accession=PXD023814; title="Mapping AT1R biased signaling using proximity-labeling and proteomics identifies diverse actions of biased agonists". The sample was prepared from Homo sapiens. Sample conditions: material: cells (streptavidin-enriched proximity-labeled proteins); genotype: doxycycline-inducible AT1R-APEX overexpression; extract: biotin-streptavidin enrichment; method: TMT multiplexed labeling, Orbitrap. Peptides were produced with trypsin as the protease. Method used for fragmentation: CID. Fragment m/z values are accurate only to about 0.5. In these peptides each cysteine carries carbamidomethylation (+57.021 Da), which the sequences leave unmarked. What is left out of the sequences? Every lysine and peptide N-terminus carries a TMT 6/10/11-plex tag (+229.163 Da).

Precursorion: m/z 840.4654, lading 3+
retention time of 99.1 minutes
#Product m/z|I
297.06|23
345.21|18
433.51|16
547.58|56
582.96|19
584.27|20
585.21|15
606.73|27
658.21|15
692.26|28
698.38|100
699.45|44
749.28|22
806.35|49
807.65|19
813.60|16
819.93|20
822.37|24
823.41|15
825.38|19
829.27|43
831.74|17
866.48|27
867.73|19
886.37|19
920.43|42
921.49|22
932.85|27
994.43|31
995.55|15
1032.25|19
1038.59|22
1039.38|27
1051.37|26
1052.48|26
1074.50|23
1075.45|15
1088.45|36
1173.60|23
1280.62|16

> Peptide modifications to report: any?
None to report.

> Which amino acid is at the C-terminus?
That is arginine (R).

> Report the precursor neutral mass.
2518.374 Da, from (m/z − 1.00728) × 3.

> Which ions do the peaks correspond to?
345.21 is y3 +GLR; 692.26 is y6 +PHL; 749.28 is y7 +G; 806.35 is y8 +G; 920.43 is y9 +N; 1051.37 is y10 +M; 582.96 is y11^2+ +L; 584.27 is b3 +QLL; 698.38 is b4 +N; 866.48 is b6 +PA; 994.43 is b7 +Q; 886.37 is b14^2+; 1088.45 is b18^2+; 1173.60 is b20^2+ +GL; 699.45 is b4 iso1; 921.49 is y9 iso1; 995.55 is b7 iso1

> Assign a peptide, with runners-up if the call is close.
#1 QLLNPAQVFDLMNGGPHLGLR 99%

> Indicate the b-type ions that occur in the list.
b3, b4, b6, b7, b14, b18 and b20.

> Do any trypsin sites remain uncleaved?
None.

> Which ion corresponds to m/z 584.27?
The peak at m/z 584.27 belongs to b3, i.e. the first 3 residues (QLL), charge 1+.